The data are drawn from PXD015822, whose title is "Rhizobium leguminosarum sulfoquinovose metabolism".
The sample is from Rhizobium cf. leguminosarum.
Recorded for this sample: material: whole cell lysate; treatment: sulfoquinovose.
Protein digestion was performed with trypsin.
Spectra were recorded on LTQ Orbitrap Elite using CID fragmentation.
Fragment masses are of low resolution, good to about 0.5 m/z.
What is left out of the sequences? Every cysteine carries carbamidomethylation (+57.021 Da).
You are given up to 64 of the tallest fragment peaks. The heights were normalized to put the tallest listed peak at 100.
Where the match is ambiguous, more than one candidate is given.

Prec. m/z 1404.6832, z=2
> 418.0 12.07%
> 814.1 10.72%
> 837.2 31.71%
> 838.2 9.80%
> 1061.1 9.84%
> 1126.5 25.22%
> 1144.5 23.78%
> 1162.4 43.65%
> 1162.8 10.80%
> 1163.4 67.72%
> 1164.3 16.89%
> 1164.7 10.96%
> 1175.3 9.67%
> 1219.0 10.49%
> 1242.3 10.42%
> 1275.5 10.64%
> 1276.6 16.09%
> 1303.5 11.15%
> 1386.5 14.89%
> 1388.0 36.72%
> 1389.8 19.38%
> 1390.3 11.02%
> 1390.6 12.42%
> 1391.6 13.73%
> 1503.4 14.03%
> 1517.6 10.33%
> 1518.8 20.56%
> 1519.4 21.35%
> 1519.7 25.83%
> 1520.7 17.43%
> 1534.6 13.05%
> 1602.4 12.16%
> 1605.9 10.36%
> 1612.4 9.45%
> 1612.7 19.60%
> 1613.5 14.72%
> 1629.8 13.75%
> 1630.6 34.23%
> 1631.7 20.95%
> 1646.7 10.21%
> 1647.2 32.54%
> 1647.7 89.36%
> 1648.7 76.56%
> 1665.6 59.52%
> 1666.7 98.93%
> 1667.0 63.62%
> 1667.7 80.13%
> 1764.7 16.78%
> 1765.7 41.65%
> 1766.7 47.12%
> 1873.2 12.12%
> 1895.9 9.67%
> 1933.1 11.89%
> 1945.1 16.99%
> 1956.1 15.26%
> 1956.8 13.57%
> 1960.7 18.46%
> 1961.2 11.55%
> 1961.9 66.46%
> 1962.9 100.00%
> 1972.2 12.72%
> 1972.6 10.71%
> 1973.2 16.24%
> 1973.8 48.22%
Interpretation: TNNLQYNPVVFENLPEVNAAYDAGR (confidence 90%)
Calculated monoisotopic mass: 2807.3515 Da; Mass error: +0.1 ppm; Matched intensity: 19%; Cleavages seen: 9 of 24; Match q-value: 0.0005; Neutral mass: 2807.352 Da
Marked peaks: [(1665.6, "y15"), (1162.4, "y11"), (837.2, "y8"), (1126.5, "b10-NH3"), (1144.5, "y11-H2O"), (1518.8, "y14"), (1389.8, "y13"), (1960.7, "y18"), (1764.7, "y16"), (1629.8, "b14-NH3"), (418.0, "y4"), (1275.5, "y12"), (1646.7, "b14"), (838.2, "y8 M+1")]